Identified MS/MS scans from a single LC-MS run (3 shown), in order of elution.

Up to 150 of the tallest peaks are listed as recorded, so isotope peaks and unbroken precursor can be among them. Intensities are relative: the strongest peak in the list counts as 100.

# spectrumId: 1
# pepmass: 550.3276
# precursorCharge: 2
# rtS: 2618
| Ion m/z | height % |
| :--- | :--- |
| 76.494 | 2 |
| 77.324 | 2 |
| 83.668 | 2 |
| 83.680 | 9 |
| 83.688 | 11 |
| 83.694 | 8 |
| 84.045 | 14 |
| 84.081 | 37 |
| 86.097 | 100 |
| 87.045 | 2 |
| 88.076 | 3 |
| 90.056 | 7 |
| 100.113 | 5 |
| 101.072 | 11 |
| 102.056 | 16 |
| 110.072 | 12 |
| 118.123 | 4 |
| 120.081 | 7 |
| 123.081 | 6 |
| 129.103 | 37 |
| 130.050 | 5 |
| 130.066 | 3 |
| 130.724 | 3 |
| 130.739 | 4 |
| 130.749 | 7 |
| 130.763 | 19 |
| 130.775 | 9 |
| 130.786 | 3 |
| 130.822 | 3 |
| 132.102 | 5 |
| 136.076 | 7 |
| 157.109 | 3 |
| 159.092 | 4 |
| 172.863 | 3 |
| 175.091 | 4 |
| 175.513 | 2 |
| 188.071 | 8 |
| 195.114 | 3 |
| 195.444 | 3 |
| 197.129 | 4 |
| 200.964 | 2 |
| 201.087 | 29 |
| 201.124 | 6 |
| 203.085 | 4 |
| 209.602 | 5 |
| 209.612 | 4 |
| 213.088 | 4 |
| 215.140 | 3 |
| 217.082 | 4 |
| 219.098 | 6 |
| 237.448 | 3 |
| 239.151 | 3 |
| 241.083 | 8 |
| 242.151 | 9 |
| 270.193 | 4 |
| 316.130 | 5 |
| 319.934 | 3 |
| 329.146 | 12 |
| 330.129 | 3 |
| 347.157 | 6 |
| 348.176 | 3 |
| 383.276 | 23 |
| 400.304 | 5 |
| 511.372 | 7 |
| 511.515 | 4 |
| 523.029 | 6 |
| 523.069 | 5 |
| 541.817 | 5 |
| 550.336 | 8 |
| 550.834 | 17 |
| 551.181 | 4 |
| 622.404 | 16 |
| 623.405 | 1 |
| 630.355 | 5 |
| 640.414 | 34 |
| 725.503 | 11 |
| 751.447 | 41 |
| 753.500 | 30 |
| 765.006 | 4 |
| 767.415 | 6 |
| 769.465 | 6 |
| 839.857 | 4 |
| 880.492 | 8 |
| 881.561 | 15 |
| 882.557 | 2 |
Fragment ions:
mz,ion
90.056,y_1
219.098,y_2
347.157,y_3
270.193,b_2
383.276,b_3
511.372,b_4
640.414,b_5
753.500,b_6
881.561,b_7
201.087,y_2-H2O
329.146,y_3-H2O
330.129,y_3-NH3
622.404,b_5-H2O
725.503,a_6
541.817,precursor-NH3(2+)
84.045,imm(E-H2O)
84.081,imm(K-NH3)
86.097,imm(L/I)
101.072,imm(Q)
102.056,imm(E)
623.405,b_5-H2O isotope
882.557,b_7 isotope
First choice: RLLKEIQEA, probability 99%
PTMs: none
Molecular formula: C48H86N14O15
Bond coverage: 7 of 8
Protein: Rho guanine nucleotide exchange factor 12 (ARHGEF12, Q9NZN5)

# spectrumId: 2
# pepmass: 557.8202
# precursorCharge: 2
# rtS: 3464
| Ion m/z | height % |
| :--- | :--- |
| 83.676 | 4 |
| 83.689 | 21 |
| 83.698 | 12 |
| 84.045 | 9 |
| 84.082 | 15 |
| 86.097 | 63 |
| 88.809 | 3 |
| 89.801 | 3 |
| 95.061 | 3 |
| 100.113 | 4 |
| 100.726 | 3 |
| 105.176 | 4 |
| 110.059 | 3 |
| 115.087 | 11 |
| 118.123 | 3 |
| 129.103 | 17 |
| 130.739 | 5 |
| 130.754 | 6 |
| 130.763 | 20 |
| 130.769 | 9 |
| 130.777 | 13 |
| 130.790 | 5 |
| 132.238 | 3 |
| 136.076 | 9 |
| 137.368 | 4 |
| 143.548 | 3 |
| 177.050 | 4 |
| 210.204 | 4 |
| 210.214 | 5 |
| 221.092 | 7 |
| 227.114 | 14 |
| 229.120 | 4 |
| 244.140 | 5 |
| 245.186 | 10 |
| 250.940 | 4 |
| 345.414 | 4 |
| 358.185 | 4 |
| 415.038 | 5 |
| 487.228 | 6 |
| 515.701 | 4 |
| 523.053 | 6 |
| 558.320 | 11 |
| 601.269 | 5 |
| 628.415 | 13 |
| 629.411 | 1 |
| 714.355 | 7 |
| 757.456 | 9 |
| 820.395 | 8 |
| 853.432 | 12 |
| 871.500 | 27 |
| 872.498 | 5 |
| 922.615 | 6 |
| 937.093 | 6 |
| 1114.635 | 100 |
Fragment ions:
mz,ion
245.186,y_2
628.415,y_5
757.456,y_6
871.500,y_7
244.140,b_2
358.185,b_3
487.228,b_4
601.269,b_5
714.355,b_6
227.114,b_2-NH3
853.432,b_7-NH3
1114.635,precursor
84.045,imm(E-H2O)
86.097,imm(L/I)
872.498,y_7 isotope
First choice: SRNENLRLL, probability 99%
PTMs: none
Molecular formula: C46H83N17O15
Bond coverage: 6 of 8
Protein: Centriole and centriolar satellite protein OFD1 (OFD1, O75665)

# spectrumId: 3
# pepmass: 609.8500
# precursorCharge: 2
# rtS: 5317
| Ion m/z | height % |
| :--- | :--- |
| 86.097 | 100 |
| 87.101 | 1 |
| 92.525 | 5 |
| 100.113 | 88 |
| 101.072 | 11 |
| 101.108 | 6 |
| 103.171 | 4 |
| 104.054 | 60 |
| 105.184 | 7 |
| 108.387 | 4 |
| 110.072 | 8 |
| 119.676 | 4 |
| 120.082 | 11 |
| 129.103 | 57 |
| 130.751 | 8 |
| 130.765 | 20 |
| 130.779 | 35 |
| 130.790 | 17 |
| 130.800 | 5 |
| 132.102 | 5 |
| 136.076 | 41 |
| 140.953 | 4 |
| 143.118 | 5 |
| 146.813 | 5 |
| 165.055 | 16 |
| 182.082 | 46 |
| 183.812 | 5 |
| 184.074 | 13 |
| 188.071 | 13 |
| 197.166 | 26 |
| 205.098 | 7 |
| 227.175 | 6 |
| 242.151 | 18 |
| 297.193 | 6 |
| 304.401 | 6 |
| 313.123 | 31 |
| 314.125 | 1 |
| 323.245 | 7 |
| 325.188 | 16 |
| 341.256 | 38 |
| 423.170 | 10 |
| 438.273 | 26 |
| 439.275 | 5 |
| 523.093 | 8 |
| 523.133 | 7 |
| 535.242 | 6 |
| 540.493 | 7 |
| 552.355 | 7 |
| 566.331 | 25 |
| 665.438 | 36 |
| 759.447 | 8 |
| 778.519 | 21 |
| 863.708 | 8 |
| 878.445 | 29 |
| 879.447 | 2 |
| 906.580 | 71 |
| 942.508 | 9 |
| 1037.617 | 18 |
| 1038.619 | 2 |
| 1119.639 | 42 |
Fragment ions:
mz,ion
182.082,y_1
313.123,y_2
878.445,y_8
341.256,b_3
552.355,b_6
665.438,b_7
778.519,b_8
906.580,b_9
1037.617,b_10
423.170,y_3-H2O
323.245,b_3-H2O
101.108,a_1
227.175,int. IL
242.151,int. LQ
325.188,int. LPGG
438.273,int. PGGIL
566.331,int. PGGILQ
86.097,imm(L/I)
101.072,imm(Q)
104.054,imm(M)
136.076,imm(Y)
87.101,imm(L/I) isotope
314.125,y_2 isotope
439.275,int. PGGIL isotope
879.447,y_8 isotope
1038.619,b_10 isotope
First choice: KVLPGGILQMY, probability 99%
PTMs: none
Molecular formula: C57H95N13O14S
Bond coverage: 6 of 10
Protein: Stonin-1 (STON1, Q9Y6Q2)

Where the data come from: This one is from Homo sapiens. The sample: material: leukemic blasts; clinical group: acute myeloid leukemia; extract: MHC class I peptides. Which protease was used? None; the peptides were measured undigested. The mass spectrometer used for acquisition was Q Exactive HF.